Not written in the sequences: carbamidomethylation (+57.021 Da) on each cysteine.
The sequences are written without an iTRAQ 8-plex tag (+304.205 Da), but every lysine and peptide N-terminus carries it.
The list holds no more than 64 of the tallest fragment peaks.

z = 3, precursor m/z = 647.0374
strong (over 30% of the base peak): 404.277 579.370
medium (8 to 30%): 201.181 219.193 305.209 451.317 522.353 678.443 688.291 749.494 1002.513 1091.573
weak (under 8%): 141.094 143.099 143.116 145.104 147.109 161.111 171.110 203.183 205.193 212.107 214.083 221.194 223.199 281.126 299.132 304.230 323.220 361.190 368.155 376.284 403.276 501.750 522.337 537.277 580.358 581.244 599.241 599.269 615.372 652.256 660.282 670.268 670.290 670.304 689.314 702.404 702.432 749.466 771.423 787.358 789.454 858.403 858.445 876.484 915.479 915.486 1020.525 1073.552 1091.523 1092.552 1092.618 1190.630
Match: VPGGSSSGSAVAVGAK
Chance of being right: 0.99
Other contenders: none found
Calculated monoisotopic mass: 1938.0996 Da
Mass error: -4.7 ppm
Explained intensity: 56%
Cleavages seen: 12 of 15
Observed mass: 1938.090 Da
Residues the ladder does not order: P2-G4, G8-S9
Assigned peaks: 404.277 -> b1; 579.370 -> y3; 451.317 -> y1; 678.443 -> y4; 749.494 -> y5; 1091.573 -> b10; 522.353 -> y2; 1002.513 -> b9-H2O; 1020.525 -> b9; 376.284 -> a1; 771.423 -> b6-H2O; 299.132 -> internal PGGS; 876.484 -> b7; 615.372 -> b4; 1073.552 -> b10-H2O; 1190.630 -> b11; 789.454 -> b6; 702.404 -> b5; 915.486 -> b8-H2O

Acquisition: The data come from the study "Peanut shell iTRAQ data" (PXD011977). Organism of origin: Arachis hypogaea. Conditions of this sample: run type: fraction series; material: shell; extract: high-pH reversed-phase peptide fraction; itraq channels: mixed treatment conditions. Peptides were generated by digestion with trypsin. MS/MS acquired on TripleTOF 5600.